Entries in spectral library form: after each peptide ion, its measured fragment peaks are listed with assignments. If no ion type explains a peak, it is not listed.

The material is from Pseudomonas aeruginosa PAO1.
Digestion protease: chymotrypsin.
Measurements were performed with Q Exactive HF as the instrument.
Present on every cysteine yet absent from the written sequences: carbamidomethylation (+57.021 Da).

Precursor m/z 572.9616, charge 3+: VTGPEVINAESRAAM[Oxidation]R
102.055=89 [imm(E)]
173.128=589 [a2]
175.119=214 [y1]
183.112=143 [b2-H2O]
201.123=291 [b2]
240.134=119 [b3-H2O]
354.183=39 [y6²⁺]
400.226=43 [y4-CH4SO]
479.246=82 [y9-CH4SO²⁺]
511.243=64 [y9²⁺]
617.318=86 [y11²⁺]
690.329=33 [y6-NH3]
809.400=32 [y15²⁺]
843.441=497 [y8-CH4SO]
907.438=359 [y8]
1134.563=448 [y10]
1169.633=604 [y11-CH4SO]
1298.669=486 [y12-CH4SO]
1362.669=167 [y12]
1363.672=178 [y12 iso1]
1395.730=325 [b14]
1452.747=999 [y14-CH4SO]
1459.725=218 [y13]
1516.728=222 [y14]
1553.798=457 [y15-CH4SO]
Probability: 99%